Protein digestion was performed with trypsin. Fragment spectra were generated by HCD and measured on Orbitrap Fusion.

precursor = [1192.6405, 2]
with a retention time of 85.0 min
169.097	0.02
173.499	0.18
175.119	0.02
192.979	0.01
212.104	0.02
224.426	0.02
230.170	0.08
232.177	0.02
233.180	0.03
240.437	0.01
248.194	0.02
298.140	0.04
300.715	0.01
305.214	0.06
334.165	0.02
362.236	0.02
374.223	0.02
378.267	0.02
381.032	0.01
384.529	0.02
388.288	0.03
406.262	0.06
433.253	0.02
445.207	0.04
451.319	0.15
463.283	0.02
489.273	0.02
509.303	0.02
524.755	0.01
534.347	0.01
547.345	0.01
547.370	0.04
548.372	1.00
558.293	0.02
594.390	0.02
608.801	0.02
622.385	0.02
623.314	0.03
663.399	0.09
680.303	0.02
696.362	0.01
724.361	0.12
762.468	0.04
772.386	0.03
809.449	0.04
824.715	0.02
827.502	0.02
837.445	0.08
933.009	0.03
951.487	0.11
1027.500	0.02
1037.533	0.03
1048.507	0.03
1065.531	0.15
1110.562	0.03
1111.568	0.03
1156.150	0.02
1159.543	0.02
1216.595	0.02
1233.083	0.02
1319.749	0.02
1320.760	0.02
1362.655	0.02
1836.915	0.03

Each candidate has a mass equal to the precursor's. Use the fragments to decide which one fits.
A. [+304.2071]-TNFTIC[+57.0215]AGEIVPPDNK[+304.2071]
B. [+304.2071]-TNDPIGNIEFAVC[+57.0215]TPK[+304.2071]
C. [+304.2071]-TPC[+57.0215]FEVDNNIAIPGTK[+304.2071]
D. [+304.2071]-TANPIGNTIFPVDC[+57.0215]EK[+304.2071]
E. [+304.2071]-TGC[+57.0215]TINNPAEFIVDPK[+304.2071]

The answer is [+304.2071]-TGC[+57.0215]TINNPAEFIVDPK[+304.2071], option E.

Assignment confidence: 0.99
Fragment assignments: 548.37 = y2, 1065.53 = b7, 451.32 = y1, 724.36 = b4, 951.49 = b6, 663.40 = y3, 837.45 = b5, 406.26 = b1, 305.21 = tag ion, 762.47 = y4, 298.14 = internal-PAE, 445.21 = internal-PAEF, 809.45 = a5, 623.31 = b3, 1048.51 = b7-NH3, 1037.53 = a7, 1836.92 = b14, 1362.66 = b10, 558.29 = internal-PAEFI, 463.28 = b2, 1216.60 = b9-NH3, 1320.76 = y9 iso1, 1319.75 = y9, 378.27 = a1, 169.10 = internal-PA, 212.10 = internal-NP, 489.27 = internal-EFIV, 696.36 = a4